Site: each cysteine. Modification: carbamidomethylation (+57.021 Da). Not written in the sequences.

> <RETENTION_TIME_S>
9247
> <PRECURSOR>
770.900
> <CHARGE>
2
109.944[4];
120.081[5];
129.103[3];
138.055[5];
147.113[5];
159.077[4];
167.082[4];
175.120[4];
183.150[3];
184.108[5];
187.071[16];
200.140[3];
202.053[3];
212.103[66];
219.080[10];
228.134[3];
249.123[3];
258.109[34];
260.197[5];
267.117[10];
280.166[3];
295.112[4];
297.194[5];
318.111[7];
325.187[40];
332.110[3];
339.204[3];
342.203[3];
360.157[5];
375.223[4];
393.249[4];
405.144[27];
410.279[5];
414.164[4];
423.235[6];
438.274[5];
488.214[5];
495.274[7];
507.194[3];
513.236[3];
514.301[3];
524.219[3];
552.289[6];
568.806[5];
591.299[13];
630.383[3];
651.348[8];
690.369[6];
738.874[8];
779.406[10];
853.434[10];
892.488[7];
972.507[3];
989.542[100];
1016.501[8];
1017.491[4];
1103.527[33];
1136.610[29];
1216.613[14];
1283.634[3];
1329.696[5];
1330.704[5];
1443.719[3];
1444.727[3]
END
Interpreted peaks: 212.103 (b(2)), 325.187 (b(3)), 1103.527 (y(9)), 1216.613 (y(10)), 591.299 (y(5)), 853.434 (y(7)), 1016.501 (y(8)), 690.369 (y(6)), 260.197 (y(2)), 1330.704 (y(11) isotope), 1329.696 (y(11)), 147.113 (y(1)), 410.279 (a(4)), 297.194 (a(3)), 438.274 (b(4)), 184.108 (a(2)), 375.223 (y(3)), 414.164 (internal SYY), 513.236 (internal SYYV), 129.103 (y(1)-18), 332.110 (internal SED)
Best candidate: PNIISYYVSEDLK (near certain, 99%)
Mods: none
Elemental formula: C71H109N15O23
Explained intensity: 39%
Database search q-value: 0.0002

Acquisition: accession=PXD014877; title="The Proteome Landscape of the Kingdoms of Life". Recorded for this sample: organism: Gallus gallus; fraction: high-pH fraction 7. Digest: trypsin. Instrument used: Q Exactive. Fragmentation used: HCD.